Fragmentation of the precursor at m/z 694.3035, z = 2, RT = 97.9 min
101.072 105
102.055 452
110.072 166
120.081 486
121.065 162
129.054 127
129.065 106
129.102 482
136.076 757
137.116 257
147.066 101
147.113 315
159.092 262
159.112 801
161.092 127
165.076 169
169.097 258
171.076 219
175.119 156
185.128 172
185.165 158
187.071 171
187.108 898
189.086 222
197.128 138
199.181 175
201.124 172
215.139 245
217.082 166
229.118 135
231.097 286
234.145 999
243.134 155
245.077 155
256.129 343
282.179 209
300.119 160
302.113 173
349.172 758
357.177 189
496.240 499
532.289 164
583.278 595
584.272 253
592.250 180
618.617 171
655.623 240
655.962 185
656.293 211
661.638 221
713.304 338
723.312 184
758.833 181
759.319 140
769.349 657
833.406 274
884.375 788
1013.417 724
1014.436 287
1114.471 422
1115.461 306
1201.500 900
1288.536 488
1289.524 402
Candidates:
1. VSSTEDWSFN[+0.9840]SK - 0.99
Modifications: deamidation on N10
Theoretical neutral mass: 1386.5939 Da
Precursor error: -1.1 ppm
Explained intensity: 63%
Cleavages seen: 11 of 11
Source protein: Beta-mannosidase (MANBA, O00462)
Residues: 569-580
Observed mass: 1386.592 Da
Annotation:
immonium E	102.055
immonium F	120.081
y1-H2O	129.102
y1	147.113
immonium W	159.092
a2	159.112
internal-ST-CO	161.092
b2-H2O	169.097
internal-ST-H2O	171.076
b2	187.108
internal-ST	189.086
internal-ED-CO	217.082
internal-TE	231.097
y2	234.145
internal-ED	245.077
b3-H2O	256.129
internal-DW	302.113
y3	349.172
b4-H2O	357.177
y4	496.240
y5	583.278
y10-H2O^2	592.250
y6	769.349
y7	884.375
y8	1013.417
y9	1114.471
y10	1201.500
y11	1288.536

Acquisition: The sample was sourced from Homo sapiens. The sample: material: FFPE prostate tissue; extract: whole cell protein extract; method: super-SILAC spike-in, SAX fractionation, Q Exactive. Cleavage enzyme: trypsin. Which fragmentation method? HCD.